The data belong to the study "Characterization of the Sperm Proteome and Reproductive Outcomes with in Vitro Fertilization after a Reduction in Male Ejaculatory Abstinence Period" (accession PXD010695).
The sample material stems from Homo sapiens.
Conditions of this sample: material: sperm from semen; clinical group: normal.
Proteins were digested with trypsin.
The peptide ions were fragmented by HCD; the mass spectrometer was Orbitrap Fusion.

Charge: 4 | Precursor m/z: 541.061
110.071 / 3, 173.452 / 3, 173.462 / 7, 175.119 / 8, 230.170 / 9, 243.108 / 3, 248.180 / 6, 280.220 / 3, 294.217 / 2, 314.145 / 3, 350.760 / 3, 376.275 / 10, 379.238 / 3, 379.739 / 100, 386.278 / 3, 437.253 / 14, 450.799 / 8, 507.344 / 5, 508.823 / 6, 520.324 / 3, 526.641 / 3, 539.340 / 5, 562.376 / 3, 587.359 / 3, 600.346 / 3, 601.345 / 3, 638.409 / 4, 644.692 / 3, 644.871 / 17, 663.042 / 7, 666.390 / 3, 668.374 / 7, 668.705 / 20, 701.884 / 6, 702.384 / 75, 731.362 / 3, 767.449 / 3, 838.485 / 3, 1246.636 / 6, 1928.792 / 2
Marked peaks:
* 175.12 = y(1) +R
* 379.74 = y(4)^2 +PK(tmt)E
* 437.25 = y(5)^2 +D
* 731.36 = y(10)^2
* 294.22 = b(1)^2 +(tmt)-K(tmt)
* 350.76 = b(2)^2 +I
* 386.28 = b(3)^2 +A
* 450.80 = b(4)^2 +E
* 507.34 = b(5)^2 +L
* 587.36 = b(6)^2 +C(cam)
* 644.87 = b(7)^2 +D
* 702.38 = b(8)^2 +D
* 663.04 = b(11)^3 +PK(tmt)E
* 230.17 = whole tag
Assignment: (tmt)-K(tmt)IAELC(cam)DDPK(tmt)ER
Probability: 99%
Could also be: nothing close
Modified residues: a TMT 6/10/11-plex tag on the N-terminus, a TMT 6/10/11-plex tag on K1, carbamidomethylation on C6 and a TMT 6/10/11-plex tag on K10
Elemental formula: C85[13C]12H164N21[15N]3O28S
Calculated monoisotopic mass: 2160.2181 Da
From protein: Vinculin (VCL, P18206)
Observed mass: 2160.215 Da
Residues whose order the peaks leave open: P9-E11